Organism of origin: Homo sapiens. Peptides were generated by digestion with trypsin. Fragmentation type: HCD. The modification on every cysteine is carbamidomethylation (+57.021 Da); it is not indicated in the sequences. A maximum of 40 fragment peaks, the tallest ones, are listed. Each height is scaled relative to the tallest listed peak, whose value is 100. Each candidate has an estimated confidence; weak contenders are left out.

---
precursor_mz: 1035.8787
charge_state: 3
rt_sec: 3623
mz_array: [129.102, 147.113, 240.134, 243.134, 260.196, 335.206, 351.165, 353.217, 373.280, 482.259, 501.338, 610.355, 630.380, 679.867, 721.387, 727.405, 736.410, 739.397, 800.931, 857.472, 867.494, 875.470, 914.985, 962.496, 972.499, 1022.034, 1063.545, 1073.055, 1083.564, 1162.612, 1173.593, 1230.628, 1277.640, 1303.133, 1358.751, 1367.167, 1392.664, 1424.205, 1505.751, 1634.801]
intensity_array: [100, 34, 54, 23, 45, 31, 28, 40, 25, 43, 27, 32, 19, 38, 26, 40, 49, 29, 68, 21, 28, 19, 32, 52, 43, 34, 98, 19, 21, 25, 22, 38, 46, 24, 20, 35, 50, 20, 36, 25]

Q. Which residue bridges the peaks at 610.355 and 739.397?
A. The distance between the peaks is 129.042, which fits the residue mass of glutamate (E), 129.043.

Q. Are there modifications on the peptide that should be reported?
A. Yes, this peptide has cyclisation to pyroglutamate on the N-terminus.

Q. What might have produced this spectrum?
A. [-17.0265]-QKLEKEKSEFKLELDDVTSNMEQIIK (high)

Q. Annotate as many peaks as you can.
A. 129.102: y1-H2O, 147.113: y1, 240.134: b2, 243.134: LE internal, 260.196: y2, 335.206: b3-H2O, 353.217: b3, 373.280: y3, 482.259: b4, 501.338: y4, 610.355: b5, 630.380: y5, 679.867: b11++, 721.387: b6-H2O, 727.405: b12-H2O++, 736.410: b12++, 739.397: b6, 800.931: b13++, 857.472: b14++, 867.494: b7, 875.470: y7, 914.985: b15++, 962.496: y8, 972.499: b16++, 1022.034: b17++, 1063.545: y9, 1083.564: b9, 1162.612: y10, 1230.628: b10, 1277.640: y11, 1303.133: b22++, 1367.167: b23++, 1392.664: y12, 1505.751: y13, 1634.801: y14

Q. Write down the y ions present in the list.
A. y1, y2, y3, y4, y5, y7, y8, y9, y10, y11, y12, y13 and y14.

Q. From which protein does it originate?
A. Myosin-6 (MYH6, P13533), residues 1217 to 1242; it is shared, with other genes numbering 1.

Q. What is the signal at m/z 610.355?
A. The signal at m/z 610.355 is annotated b5: the first 5 residues (QKLEK), charge 1+.